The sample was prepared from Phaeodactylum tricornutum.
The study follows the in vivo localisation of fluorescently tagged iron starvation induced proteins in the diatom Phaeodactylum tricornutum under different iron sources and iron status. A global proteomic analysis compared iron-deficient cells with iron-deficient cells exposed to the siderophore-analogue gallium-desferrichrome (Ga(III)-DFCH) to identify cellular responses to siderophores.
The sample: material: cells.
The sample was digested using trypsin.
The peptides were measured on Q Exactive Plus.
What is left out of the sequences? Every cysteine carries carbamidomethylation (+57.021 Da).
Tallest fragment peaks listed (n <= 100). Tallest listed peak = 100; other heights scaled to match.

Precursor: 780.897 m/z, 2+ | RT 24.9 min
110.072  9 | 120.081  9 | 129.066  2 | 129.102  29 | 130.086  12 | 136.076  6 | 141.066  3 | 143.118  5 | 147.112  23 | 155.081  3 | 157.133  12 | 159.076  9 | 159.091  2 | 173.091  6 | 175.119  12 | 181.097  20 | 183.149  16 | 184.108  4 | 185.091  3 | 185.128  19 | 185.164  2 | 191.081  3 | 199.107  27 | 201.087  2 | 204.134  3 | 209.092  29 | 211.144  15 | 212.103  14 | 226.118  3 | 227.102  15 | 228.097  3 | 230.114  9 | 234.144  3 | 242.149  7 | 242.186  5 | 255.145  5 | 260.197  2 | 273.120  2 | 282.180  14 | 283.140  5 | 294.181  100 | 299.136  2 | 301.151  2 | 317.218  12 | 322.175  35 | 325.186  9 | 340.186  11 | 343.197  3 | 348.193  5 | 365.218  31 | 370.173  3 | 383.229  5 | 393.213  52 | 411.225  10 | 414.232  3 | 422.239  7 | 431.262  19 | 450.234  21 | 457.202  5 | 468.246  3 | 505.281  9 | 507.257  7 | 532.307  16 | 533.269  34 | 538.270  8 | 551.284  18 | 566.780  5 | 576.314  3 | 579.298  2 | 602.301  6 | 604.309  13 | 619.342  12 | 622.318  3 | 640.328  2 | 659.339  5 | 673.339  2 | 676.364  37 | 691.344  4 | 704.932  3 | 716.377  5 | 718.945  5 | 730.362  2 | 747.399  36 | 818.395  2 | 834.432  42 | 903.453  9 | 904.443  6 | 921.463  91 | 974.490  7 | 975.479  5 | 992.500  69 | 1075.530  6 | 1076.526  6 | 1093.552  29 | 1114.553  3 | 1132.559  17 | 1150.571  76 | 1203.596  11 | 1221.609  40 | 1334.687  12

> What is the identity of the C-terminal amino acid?
Residue: lysine (K).

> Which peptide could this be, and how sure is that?
- EPLAGTASSAGSTNGIK 99%

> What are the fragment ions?
147.112 y1, 260.197 y2, 317.218 y3, 431.262 y4, 532.307 y5, 619.342 y6, 676.364 y7, 747.399 y8, 834.432 y9, 921.463 y10, 992.500 y11, 1093.552 y12, 1150.571 y13, 1221.609 y14, 1334.687 y15, 716.377 y16 2+, 227.102 b2, 340.186 b3, 411.225 b4, 468.246 b5, 640.328 b7, 129.102 y1-H2O, 130.086 y1-NH3, 242.186 y2-H2O, 414.232 y4-NH3, 659.339 y7-NH3, 903.453 y10-H2O, 904.443 y10-NH3, 974.490 y11-H2O, 975.479 y11-NH3, 1075.530 y12-H2O, 1076.526 y12-NH3, 538.270 y12-H2O 2+, 1132.559 y13-H2O, 566.780 y13-H2O 2+, 1203.596 y14-H2O, 602.301 y14-H2O 2+, 209.092 b2-H2O, 322.175 b3-H2O, 393.213 b4-H2O, 450.234 b5-H2O, 551.284 b6-H2O, 622.318 b7-H2O, 199.107 a2, 383.229 a4, 129.066 int(AG), 141.066 int(GT-H2O), 155.081 int(TA-H2O), 157.133 int(LA-CO), 159.076 int(GT), 173.091 int(TA), 183.149 int(PL-CO), 185.128 int(LA), 211.144 int(PL), 212.103 int(AGT-H2O), 230.114 int(AGT), 242.149 int(LAG), 273.120 int(TNG), 282.180 int(PLA), 301.151 int(AGTA), 343.197 int(LAGT)

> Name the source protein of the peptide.
Transmembrane protein (PTTT1_LOCUS33271, A0A8J9SB09), residues 86 to 102.